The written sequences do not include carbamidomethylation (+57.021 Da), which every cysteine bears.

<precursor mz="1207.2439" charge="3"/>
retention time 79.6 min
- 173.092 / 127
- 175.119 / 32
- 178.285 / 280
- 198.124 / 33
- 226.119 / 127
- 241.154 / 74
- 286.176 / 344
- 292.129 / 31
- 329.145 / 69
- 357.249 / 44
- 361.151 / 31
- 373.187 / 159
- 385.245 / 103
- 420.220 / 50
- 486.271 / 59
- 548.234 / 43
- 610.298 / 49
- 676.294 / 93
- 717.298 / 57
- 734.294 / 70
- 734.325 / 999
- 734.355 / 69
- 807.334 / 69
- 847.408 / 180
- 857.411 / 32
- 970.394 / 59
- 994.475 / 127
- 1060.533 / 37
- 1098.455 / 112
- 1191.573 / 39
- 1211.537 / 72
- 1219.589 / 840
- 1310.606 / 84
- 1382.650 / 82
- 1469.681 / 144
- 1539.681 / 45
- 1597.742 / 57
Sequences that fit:
- TALVPYSAEQMYQLVNDVQSYPQFLPGCTGSR [0.90]
Elemental formula: C160H243N41O51S2 | Theoretical neutral mass: 3618.7123 Da | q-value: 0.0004 | Species: Escherichia coli
Fragment ions: 734.325 (y7) | 1219.589 (y11) | 286.176 (b3) | 847.408 (y8) | 373.187 (int PQF) | 1469.681 (y13) | 226.119 (int PQ) | 994.475 (y9) | 173.092 (b2) | 385.245 (b4) | 676.294 (int PYSAEQ) | 1382.650 (y12) | 329.145 (int AEQ) | 486.271 (int PQFL) | 1597.742 (y14) | 717.298 (y7-NH3) | 420.220 (y4) | 610.298 (y11(2+)) | 357.249 (a4) | 548.234 (int PYSAE) | 1191.573 (b11) | 1060.533 (b10) | 198.124 (int PQ-CO) | 175.119 (y1) | 292.129 (int YQ)

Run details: The sample was sourced from Escherichia coli. The sample: run type: fraction series; strain: K12; material: affinity pull-down eluate from cell lysate; genotype: SPA-tagged nusG; treatment: anti-FLAG pull-down, bait NusG; extract: sulfo-SDA crosslinked tryptic peptides, peptide size exclusion fraction; fraction: SEC fraction 06. Proteins were digested with trypsin. The experiment used Orbitrap Fusion Lumos as its mass spectrometer.